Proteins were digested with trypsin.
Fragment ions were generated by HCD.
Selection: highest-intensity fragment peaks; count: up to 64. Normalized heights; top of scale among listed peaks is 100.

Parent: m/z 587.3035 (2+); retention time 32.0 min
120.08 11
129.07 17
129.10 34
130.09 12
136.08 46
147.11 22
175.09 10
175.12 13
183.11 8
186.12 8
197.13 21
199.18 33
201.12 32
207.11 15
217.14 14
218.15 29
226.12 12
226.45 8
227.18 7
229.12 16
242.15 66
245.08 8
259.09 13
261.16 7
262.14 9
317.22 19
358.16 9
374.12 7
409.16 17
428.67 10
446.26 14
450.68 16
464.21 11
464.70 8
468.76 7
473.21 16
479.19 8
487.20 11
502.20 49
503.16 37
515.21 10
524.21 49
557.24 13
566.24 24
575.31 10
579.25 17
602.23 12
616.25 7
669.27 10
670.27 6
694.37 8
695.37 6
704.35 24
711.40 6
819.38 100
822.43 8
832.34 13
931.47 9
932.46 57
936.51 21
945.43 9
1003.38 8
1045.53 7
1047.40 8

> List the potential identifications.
{"GALLDEEEVAK": "99%"}

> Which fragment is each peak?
{"b2": 129.07, "y1-H2O": 129.10, "y1-NH3": 130.09, "y1": 147.11, "y2-NH3": 201.12, "y2": 218.15, "b3": 242.15, "y3": 317.22, "internal LDE": 358.16, "internal DEE": 374.12, "y4": 446.26, "internal DEEE": 503.16, "y5": 575.31, "y6": 704.35, "y7": 819.38, "y8": 932.46}

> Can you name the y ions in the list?
y1, y2, y3, y4, y5, y6, y7 and y8.